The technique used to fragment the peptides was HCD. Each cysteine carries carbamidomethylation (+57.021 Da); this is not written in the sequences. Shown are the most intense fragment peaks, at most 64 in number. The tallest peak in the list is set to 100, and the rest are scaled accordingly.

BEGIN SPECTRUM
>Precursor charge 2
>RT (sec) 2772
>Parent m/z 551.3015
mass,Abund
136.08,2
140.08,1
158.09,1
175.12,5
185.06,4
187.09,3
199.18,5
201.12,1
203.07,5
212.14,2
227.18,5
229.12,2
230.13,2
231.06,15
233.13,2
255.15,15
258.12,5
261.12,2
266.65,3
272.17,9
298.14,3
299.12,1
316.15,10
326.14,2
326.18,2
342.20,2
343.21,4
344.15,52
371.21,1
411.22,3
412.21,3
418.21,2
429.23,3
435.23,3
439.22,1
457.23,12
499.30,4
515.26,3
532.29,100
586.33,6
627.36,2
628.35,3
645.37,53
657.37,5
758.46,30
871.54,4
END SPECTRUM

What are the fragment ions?
m/z 175.12: y1
m/z 272.17: y2
m/z 435.23: y3
m/z 532.29: y4
m/z 266.65: y4 2+
m/z 645.37: y5
m/z 758.46: y6
m/z 871.54: y7
m/z 231.06: b2
m/z 344.15: b3
m/z 457.23: b4
m/z 158.09: y1-NH3
m/z 255.15: y2-NH3
m/z 418.21: y3-NH3
m/z 515.26: y4-NH3
m/z 628.35: y5-NH3
m/z 326.14: b3-H2O
m/z 439.22: b4-H2O
m/z 203.07: a2
m/z 316.15: a3
m/z 429.23: a4
m/z 199.18: int LL-CO
m/z 201.12: int DL-CO
m/z 227.18: int LL
m/z 229.12: int DL
m/z 233.13: int PY-CO
m/z 261.12: int PY
m/z 342.20: int DLL
m/z 136.08: imm Y

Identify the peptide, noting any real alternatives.
DDLLLPYPR
Chance of being right: 0.99

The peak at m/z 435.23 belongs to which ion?
Ion: y3. m/z: 435.23. Corresponds to the last 3 residues (YPR), charge 1+.

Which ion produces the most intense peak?
Peak at m/z 532.29, assigned y4: the last 4 residues (PYPR), charge 1+.

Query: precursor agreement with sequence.
Expected m/z 551.3006; deviation +1.7 ppm.

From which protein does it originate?
N-acetylglucosamine-1-phosphodiester alpha-N-acetylglucosaminidase (NAGPA, Q9UK23), residues 34 to 42.